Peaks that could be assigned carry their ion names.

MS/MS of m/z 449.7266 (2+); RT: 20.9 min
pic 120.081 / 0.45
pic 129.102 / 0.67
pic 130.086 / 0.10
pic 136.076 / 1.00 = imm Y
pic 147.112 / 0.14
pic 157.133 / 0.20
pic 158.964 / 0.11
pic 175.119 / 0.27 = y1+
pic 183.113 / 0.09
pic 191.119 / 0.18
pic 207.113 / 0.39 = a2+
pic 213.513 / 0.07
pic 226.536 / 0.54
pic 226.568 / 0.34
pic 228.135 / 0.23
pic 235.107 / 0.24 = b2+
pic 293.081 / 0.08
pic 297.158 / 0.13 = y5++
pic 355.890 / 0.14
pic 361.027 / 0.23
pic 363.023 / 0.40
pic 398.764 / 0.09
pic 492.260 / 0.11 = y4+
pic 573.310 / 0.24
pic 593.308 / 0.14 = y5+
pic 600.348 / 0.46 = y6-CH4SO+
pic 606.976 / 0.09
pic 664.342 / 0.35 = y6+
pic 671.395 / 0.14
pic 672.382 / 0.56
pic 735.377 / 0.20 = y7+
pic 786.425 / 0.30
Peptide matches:
1. YAATM(+15.99)LGR, probability 0.99
Molecular formula: C38H63N11O12S
Precursor error: +0.9 ppm
Bond coverage: 5 of 7
Source protein: Heme haloperoxidase family profile domain-containing protein (FOMPIDRAFT_99721, S8FKR1)
Protein positions: 124-131

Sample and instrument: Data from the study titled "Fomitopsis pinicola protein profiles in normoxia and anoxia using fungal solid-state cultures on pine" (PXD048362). Sample source (organism): Fomitopsis pinicola. Proteolysis was carried out with trypsin. Acquired on Orbitrap Exploris 480.